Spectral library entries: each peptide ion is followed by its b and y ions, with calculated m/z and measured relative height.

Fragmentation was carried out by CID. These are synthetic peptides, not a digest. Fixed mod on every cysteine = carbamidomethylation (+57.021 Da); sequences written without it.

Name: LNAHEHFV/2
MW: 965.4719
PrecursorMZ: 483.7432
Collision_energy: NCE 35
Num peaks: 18
228.134 14 b2
265.155 24 y2
266.132 3 y4++
299.171 6 b3
334.661 4 y5++
351.670 8 b6++
370.180 14 y6++
402.214 10 y3
425.204 100 b7++
427.201 25 y7++
436.230 10 b4
531.256 11 y4
565.273 4 b5
668.315 18 y5
702.332 44 b6
739.352 27 y6
849.400 9 b7
853.395 3 y7

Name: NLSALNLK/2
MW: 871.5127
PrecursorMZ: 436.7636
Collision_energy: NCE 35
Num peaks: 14
147.113 2 y1
228.134 35 b2
260.197 1 y2
315.166 4 b3
323.200 1 y6++
374.240 3 y3
379.742 8 y7++
386.203 1 b4
487.324 5 y4
499.287 2 b5
558.361 13 y5
613.330 1 b6
645.393 100 y6
726.414 1 b7

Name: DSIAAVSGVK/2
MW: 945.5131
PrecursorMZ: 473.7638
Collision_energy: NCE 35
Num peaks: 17
147.113 7 y1
203.066 9 b2
303.203 12 y3
316.150 22 b3
372.734 19 y8++
387.187 24 b4
390.235 17 y4
416.250 1 y9++
458.225 12 b5
489.303 27 y5
557.293 9 b6
560.340 40 y6
631.377 100 y7
644.325 8 b7
701.346 1 b8
744.461 22 y8
800.415 26 b9

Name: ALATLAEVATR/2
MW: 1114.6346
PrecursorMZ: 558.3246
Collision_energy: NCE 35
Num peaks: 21
175.119 5 y1
185.128 9 b2
256.166 5 b3
276.167 34 y2
347.204 24 y3
357.213 12 b4
430.745 19 y8++
446.272 21 y4
466.264 10 y9++
470.297 36 b5
522.806 16 y10++
541.334 19 b6
575.315 38 y5
646.352 100 y6
670.377 12 b7
759.436 26 y7
769.445 16 b8
840.483 29 b9
860.484 24 y8
931.521 33 y9
941.530 5 b10

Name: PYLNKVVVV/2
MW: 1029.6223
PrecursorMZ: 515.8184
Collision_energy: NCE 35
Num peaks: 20
217.155 12 y2
261.123 16 b2
316.223 2 y3
329.218 3 y6++
358.211 3 b6++
374.207 9 b3
385.760 9 y7++
407.745 15 b7++
415.292 4 y4
457.279 100 b8++
467.292 4 y8++
488.250 16 b4
543.386 2 y5
616.345 4 b5
657.429 11 y6
715.414 10 b6
770.513 32 y7
814.482 28 b7
913.551 18 b8
933.577 3 y8

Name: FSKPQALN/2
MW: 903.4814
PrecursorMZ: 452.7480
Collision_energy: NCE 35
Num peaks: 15
133.061 17 y1
235.108 18 b2
246.145 11 y2
317.182 5 y3
330.179 4 b6++
335.698 2 y6++
363.203 10 b3
379.214 4 y7++
386.721 24 b7++
542.293 32 y5
588.314 9 b5
659.351 22 b6
670.388 34 y6
757.420 12 y7
772.435 100 b7

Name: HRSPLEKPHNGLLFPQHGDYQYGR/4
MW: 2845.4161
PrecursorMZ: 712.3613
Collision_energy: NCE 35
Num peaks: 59
262.135 2 y4++
294.167 5 b2
360.693 2 b6++
381.199 4 b3
395.204 4 y3
399.548 2 b10+++
424.741 5 b7++
456.249 3 b12+++
473.267 6 b8++
493.944 9 b13+++
498.220 44 y8++
523.262 7 y4
541.796 15 b9++
542.967 12 b14+++
562.249 2 y9++
575.318 5 b15+++
588.953 1 y15+++
591.336 7 b5
598.818 10 b10++
610.776 42 y10++
618.004 5 b16+++
627.329 5 b11++
634.640 9 y16+++
663.690 22 b17+++
666.990 34 y17+++
682.698 8 b18+++
684.310 23 y11++
686.326 28 y5
720.379 18 b6
721.040 12 b19+++
740.852 18 y12++
752.703 3 y19+++
775.394 5 b20+++
790.398 3 y20+++
797.394 3 y13++
801.353 14 y6
813.947 100 b14++
818.081 10 b21+++
822.749 4 y21+++
825.905 16 y14++
848.474 27 b7
851.759 9 y22+++
858.374 63 y7
862.473 8 b15++
872.435 4 b22+++
882.926 18 y15++
891.442 3 b23+++
903.793 3 y23+++
926.502 82 b16++
945.526 4 b8
951.456 16 y16++
995.032 2 b17++
995.433 30 y8
999.982 12 y17++
1123.492 3 y9
1128.551 1 y19++
1185.093 1 y20++
1220.544 8 y10
1367.613 1 y11

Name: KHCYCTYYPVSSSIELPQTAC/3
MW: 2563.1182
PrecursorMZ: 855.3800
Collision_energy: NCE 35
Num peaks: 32
250.086 1 y2
266.161 1 b2
351.133 3 y3
425.670 1 b6++
507.202 10 b7++
576.245 23 y5
588.734 26 b8++
589.255 20 b4
637.260 4 b9++
686.794 13 b10++
689.329 8 y6
730.310 11 b11++
749.286 5 b5
773.826 6 b12++
817.342 9 b13++
818.371 9 y7
873.884 9 b14++
931.455 4 y8
938.406 24 b15++
994.948 78 b16++
1013.397 6 b7
1018.487 3 y9
1043.474 3 b17++
1105.519 3 y10
1107.503 24 b18++
1158.027 25 b19++
1176.460 7 b8
1192.551 9 y11
1193.546 100 b20++
1218.519 1 y20++
1388.673 16 y13
1551.736 4 y14

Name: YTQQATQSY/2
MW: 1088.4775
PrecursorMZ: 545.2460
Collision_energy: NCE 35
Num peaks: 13
182.081 40 y1
269.113 29 y2
393.177 3 b3
397.172 76 y3
498.219 100 y4
521.235 28 b4
569.257 21 y5
592.273 95 b5
693.320 71 b6
697.315 7 y6
821.379 34 b7
908.411 62 b8
926.421 2 y8

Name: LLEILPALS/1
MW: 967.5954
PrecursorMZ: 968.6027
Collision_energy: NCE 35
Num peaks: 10
356.218 4 b3
387.224 18 y4
469.302 12 b4
500.308 6 y5
582.386 25 b5
613.392 2 y6
679.439 2 b6
742.435 1 y7
750.476 31 b7
863.560 100 b8

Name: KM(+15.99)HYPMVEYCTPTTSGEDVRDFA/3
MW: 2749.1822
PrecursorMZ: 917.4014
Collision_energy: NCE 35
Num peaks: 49
352.150 1 y3
413.197 3 b3
426.198 1 y7++
452.214 4 b7++
508.251 17 y4
516.736 11 b8++
548.749 2 y10++
576.260 15 b4
598.267 25 b9++
599.273 7 y11++
607.320 45 y5
647.799 68 y12++
673.313 3 b5
678.283 33 b10++
698.323 21 y13++
722.347 19 y6
728.807 96 b11++
777.333 3 b12++
778.338 7 y14++
804.353 8 b6
827.857 34 b13++
851.389 16 y7
859.870 24 y15++
878.381 72 b14++
903.422 16 b7
908.411 32 y8
921.897 3 b15++
950.407 10 b16++
973.925 1 y17++
995.443 46 y9
1014.929 21 b17++
1032.464 16 b8
1072.442 42 b18++
1087.972 29 y19++
1096.491 42 y10
1121.976 31 b19++
1169.504 8 y20++
1195.527 14 b9
1197.538 17 y11
1200.027 7 b20++
1238.033 2 y21++
1257.540 9 b21++
1294.591 100 y12
1311.551 4 y22++
1355.558 8 b10
1395.639 21 y13
1456.606 21 b11
1555.669 5 y14
1718.733 2 y15

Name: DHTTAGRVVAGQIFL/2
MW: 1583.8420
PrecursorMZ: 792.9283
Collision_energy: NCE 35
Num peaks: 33
253.093 4 b2
279.170 2 y2
354.141 2 b3
370.178 2 b7++
392.254 2 y3
455.188 1 b4
469.246 2 b9++
501.808 2 y9++
504.765 2 b10++
520.313 2 y4
526.226 2 b5
533.275 2 b11++
577.334 4 y5
583.247 5 b6
597.305 56 b12++
616.362 1 y12++
648.372 7 y6
653.847 81 b13++
727.381 100 b14++
735.415 18 y14++
739.348 5 b7
747.440 4 y7
838.417 6 b8
937.485 25 b9
1002.609 2 y9
1008.522 22 b10
1059.631 6 y10
1065.544 5 b11
1130.668 3 y11
1193.602 12 b12
1231.716 4 y12
1306.686 5 b13
1332.763 5 y13